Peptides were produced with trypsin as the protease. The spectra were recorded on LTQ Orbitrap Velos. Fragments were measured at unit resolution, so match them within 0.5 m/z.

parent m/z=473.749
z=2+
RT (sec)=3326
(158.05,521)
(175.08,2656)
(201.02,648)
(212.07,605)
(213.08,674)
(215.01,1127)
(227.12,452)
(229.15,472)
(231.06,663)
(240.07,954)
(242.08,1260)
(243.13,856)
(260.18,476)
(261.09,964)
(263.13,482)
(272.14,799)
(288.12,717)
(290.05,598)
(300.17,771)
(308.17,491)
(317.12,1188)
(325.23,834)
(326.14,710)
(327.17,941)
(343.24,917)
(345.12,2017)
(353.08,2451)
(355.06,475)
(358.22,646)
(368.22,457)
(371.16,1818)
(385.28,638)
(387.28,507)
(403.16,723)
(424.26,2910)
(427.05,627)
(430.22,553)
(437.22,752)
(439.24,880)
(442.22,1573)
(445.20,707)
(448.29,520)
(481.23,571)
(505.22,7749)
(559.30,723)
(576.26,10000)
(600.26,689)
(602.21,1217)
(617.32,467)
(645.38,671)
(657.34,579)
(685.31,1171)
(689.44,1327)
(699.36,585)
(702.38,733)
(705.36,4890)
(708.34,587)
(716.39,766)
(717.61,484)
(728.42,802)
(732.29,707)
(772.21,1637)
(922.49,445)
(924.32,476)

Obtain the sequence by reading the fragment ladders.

At charge 2+, a precursor m/z of 473.749 gives a neutral mass of 945.483 Da.

We read the y series from the C-terminus, starting from water plus a proton (19.018):
y1 175.08: +156.06 = R
y2 288.12: +113.04 = L/I
y3 345.12: +57.00 = G
y4 505.22: +160.10 = C(+57.02)
y5 576.26: +71.04 = A
y6 705.36: +129.10 = E
Spacing between the final y ion and MH+: 241.13 = tentatively K/Q + L/I, order unknown

b series | from N-terminus | start H+ (1.007):
b(n) 242.08: +241.07 = tentatively K/Q + L/I, order unknown
b(n) 371.16: +129.08 = E
b(n) 442.22: +71.06 = A
b(n) 602.21: +159.99 = C(+57.02)
b(n) 772.21: +170.00 = tentatively A + V, or G + L/I, order unknown
End of the b ladder to MH+ - H2O: 156.27 = R

Reading, N- to C-terminus: [241.07]EAC(cam)GLR (unresolved stretches are given as masses). L is written for L/I.

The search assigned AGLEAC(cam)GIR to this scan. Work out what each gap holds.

241.07 Da is AGL, whose residues add up to 241.143.
Its calculated mass is 945.470 Da, and the precursor gives 945.483.

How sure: 90%
Identified fragments: 158.05 [y(1)-NH3]; 175.08 [y(1)]; 242.08 [b(3)]; 288.12 [y(2)]; 327.17 [y(3)-H2O]; 345.12 [y(3)]; 353.08 [b(4)-H2O or y(6)++]; 371.16 [b(4)]; 424.26 [b(5)-H2O]; 442.22 [b(5)]; 505.22 [y(4)]; 559.30 [y(5)-NH3]; 576.26 [y(5)]; 602.21 [b(6)]; 705.36 [y(6)]; 772.21 [b(8)]